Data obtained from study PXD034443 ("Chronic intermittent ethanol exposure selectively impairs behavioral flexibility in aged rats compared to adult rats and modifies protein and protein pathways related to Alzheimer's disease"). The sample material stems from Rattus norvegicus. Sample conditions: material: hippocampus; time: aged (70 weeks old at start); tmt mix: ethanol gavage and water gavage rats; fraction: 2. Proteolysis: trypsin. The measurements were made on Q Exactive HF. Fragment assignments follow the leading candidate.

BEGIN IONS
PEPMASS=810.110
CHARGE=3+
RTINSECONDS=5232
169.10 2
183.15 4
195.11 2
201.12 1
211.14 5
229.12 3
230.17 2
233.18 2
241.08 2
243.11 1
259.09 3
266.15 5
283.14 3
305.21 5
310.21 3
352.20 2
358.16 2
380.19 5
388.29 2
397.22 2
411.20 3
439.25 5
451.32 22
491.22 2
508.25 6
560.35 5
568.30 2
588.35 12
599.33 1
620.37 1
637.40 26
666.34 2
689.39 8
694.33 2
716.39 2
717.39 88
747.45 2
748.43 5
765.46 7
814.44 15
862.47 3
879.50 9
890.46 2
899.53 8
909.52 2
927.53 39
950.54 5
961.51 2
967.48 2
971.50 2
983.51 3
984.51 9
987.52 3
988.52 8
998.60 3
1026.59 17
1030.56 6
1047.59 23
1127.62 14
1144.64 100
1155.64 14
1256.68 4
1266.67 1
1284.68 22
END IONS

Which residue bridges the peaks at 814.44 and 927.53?
The two peaks differ by 113.09; this matches leucine or isoleucine (L/I), residue mass 113.08.

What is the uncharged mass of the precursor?
That works out to 2427.308 Da: (m/z − 1.00728) × 3.

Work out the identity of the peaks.
1144.64  y_7
717.39  b_3
927.53  b_5
637.40  y_2
1047.59  y_6
1284.68  b_8
451.32  y_1
1026.59  b_6
814.44  b_4
1155.64  b_7
1127.62  y_7-NH3
588.35  b_2
879.50  y_4
899.53  a_5
689.39  a_3
765.46  y_3
508.25  internal PPANQ
1030.56  y_6-NH3
211.14  internal PL
560.35  a_2
439.25  internal EPLV
380.19  internal PPAN
950.54  y_5
748.43  y_3-NH3
305.21  cleaved tag
266.15  internal PPA
183.15  internal PL-CO
1256.68  a_8
229.12  internal VE
283.14  internal PAN
310.21  internal PLV
998.60  a_6
259.09  internal EE
862.47  y_4-NH3
411.20  internal PANQ
195.11  internal PP
568.30  internal PLVEE
694.33  internal PPANQW
909.52  b_5-H2O
358.16  internal VEE
747.45  y_3-H2O
169.10  internal PA
241.08  internal EE-H2O
620.37  y_2-NH3
1266.67  b_8-H2O
201.12  internal VE-CO
243.11  internal NQ

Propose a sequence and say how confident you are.
[+304.2071]-PWEPLVEEPPANQWK[+304.2071] - 0.99

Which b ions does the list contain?
b2, b3, b4, b5, b6, b7 and b8.

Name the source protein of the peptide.
NADH dehydrogenase [ubiquinone] 1 alpha subcomplex subunit 5 (Ndufa5, Q63362), residues 99 to 113.

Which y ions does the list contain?
y1, y2, y3, y4, y5, y6 and y7.

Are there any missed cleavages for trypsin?
No missed sites.